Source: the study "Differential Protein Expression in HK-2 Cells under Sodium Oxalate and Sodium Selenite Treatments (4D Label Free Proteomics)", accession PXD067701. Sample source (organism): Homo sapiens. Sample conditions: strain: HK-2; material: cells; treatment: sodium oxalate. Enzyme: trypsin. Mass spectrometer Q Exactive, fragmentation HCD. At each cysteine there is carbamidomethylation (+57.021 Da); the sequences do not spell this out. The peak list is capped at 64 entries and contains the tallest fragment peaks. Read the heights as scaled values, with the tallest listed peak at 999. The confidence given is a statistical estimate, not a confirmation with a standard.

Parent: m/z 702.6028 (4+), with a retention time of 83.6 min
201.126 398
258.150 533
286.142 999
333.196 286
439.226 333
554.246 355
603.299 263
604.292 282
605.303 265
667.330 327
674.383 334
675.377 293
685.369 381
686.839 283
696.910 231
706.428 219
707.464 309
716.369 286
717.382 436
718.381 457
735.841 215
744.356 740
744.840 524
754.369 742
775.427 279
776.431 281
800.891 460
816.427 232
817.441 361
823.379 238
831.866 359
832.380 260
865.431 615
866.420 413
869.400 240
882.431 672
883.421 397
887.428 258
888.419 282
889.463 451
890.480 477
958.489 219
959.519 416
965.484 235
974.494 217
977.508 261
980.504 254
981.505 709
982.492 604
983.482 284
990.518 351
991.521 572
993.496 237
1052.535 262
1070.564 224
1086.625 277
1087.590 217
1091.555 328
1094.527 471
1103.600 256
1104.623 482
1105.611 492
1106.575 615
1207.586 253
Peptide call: VDTVNHLADELIN[Deamidated]SGHSDAATIAEWK [very likely]
Modified residues: deamidation on N13
Formula: C121H187N33O44
Monoisotopic mass: 2806.3410 Da
Precursor mass error: +14.6 ppm
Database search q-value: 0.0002
From protein: Spectrin beta chain, non-erythrocytic 1 (SPTBN1, Q01082)
Residues the ladder does not order: V1-D9, S14-H16, S17-E24, W25-K26
Identified fragments:
333.196  y2+
1091.555  y10+
686.839  y13++
744.356  y14++
800.891  y15++
965.484  b9+
1094.527  b10+
1207.586  b11+
735.841  y14-NH3++